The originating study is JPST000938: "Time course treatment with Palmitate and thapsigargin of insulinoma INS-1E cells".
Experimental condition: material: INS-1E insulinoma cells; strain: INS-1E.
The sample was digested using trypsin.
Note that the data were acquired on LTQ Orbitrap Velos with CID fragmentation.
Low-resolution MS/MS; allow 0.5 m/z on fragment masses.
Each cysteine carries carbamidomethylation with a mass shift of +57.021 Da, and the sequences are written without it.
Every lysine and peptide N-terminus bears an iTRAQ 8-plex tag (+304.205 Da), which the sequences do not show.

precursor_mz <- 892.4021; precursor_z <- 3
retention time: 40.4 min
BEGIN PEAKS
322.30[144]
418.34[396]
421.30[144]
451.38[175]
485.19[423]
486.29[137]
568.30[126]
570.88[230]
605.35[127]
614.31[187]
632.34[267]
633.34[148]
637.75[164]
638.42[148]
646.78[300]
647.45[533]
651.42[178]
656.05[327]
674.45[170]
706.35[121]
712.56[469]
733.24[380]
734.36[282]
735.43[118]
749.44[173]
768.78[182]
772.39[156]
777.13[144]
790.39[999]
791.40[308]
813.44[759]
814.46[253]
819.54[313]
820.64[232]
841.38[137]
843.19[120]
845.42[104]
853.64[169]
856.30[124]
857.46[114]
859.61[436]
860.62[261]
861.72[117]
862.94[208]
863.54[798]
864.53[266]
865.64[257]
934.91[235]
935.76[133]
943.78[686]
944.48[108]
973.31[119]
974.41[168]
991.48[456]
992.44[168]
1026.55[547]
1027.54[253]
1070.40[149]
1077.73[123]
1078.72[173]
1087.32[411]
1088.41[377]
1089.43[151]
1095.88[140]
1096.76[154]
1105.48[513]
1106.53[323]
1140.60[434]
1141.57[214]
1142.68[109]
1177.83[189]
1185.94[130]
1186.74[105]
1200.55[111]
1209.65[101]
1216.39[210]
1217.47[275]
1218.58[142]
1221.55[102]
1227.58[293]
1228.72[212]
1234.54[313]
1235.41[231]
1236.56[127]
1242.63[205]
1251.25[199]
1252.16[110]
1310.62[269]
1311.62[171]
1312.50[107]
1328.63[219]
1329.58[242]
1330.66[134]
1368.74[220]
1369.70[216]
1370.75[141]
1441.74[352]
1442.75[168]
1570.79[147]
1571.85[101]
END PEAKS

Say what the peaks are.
[(322.30, "y2 +M[Oxidation]R"), (485.19, "y3 +Y"), (632.34, "y4 +M[Oxidation]"), (733.24, "y5 +T"), (790.39, "y6 +G"), (991.48, "y8 +NS"), (1105.48, "y9 +N"), (1234.54, "y10 +E"), (674.45, "y11^2+ +L"), (418.34, "b1 +L"), (647.45, "b4 +GGD"), (863.54, "b6 +SE"), (1026.55, "b7 +Y"), (1140.60, "b8 +N"), (1227.58, "b9 +S"), (1328.63, "b10 +T"), (1441.74, "b11 +L"), (1570.79, "b12 +E"), (843.19, "b13^2+ +N"), (943.78, "b15^2+ +NS"), (1177.83, "b19^2+"), (1251.25, "b20^2+ +M[Oxidation]"), (772.39, "y6-H2O"), (974.41, "y8-NH3"), (1217.47, "y10-NH3"), (1209.65, "b9-H2O"), (1310.62, "b10-H2O"), (656.05, "b10-H2O^2+"), (712.56, "b11-H2O^2+"), (1087.32, "b18-H2O^2+"), (614.31, "y4-H2O or b9^2+"), (486.29, "y3 iso1"), (791.40, "y6 iso1"), (864.53, "b6 iso1"), (992.44, "y8 iso1"), (1027.54, "b7 iso1"), (1106.53, "y9 iso1"), (1141.57, "b8 iso1"), (1218.58, "y10-NH3 iso1"), (1228.72, "b9 iso1"), (1235.41, "y10 iso1"), (1311.62, "b10-H2O iso1"), (1442.75, "b11 iso1"), (1571.85, "b12 iso1")]

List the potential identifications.
- LGGDSEYNSTLENNSGTM[Oxidation]YM[Oxidation]R [very high, 99%]

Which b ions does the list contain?
b1, b4, b6, b7, b8, b9, b10, b11, b12, b13, b15, b19 and b20.

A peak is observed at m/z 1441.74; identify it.
The ion at m/z 1441.74 is b11, corresponding to the first 11 residues (LGGDSEYNSTL), charge 1+.

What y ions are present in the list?
y2, y3, y4, y5, y6, y8, y9, y10 and y11.

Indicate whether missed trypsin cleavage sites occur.
Zero.